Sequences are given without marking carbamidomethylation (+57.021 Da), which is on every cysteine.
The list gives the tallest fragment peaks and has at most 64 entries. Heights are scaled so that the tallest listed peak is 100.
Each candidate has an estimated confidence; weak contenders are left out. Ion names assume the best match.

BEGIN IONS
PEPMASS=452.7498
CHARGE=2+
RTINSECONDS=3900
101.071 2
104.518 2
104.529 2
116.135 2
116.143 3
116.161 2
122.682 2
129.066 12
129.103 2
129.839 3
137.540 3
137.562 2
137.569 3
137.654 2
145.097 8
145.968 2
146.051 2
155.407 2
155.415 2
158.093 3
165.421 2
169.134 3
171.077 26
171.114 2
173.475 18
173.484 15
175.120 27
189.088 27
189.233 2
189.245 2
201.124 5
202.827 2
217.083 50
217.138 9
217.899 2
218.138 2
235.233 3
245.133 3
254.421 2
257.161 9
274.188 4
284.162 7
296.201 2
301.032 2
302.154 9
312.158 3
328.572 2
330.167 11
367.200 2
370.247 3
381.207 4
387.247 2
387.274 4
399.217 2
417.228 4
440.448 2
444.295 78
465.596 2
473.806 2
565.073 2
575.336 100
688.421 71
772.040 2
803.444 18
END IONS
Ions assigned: 175.120 y1 +R, 274.188 y2 +V, 387.274 y3 +L, 444.295 y4 +G, 575.336 y5 +M, 688.421 y6 +L, 803.444 y7 +D, 217.083 b2 +TD, 330.167 b3 +L, 158.093 y1-17, 257.161 y2-17, 370.247 y3-17, 312.158 b3-18, 189.088 a2, 171.114 GL internal, 217.138 LM-28 internal, 245.133 LM internal, 302.154 LMG internal
Plausible peptides:
  TDLMGLVR | 0.99
Chemical formula: C38H69N11O12S
Calculated monoisotopic mass: 903.4848 Da
Precursor error: +0.3 ppm
Matched intensity: 70%
Protein's organism: Nitratidesulfovibrio vulgaris

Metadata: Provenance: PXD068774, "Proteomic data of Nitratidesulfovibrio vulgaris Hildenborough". Organism: Nitratidesulfovibrio vulgaris str. Hildenborough. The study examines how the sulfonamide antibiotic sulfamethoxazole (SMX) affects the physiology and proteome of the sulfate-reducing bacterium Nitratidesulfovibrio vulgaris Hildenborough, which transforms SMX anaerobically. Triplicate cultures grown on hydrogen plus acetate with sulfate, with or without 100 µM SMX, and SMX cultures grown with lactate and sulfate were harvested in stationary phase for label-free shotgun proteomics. Sample details: strain: Hildenborough DSM 644; material: whole cell pellet; treatment: no sulfamethoxazole; dose: 0 µM; medium: hydrogen, acetate, sulfate; time: day 31, late stationary phase; extract: tryptic digest of crude extract. Proteolysis: trypsin. Tandem mass spectra were obtained on Orbitrap Fusion by means of HCD fragmentation.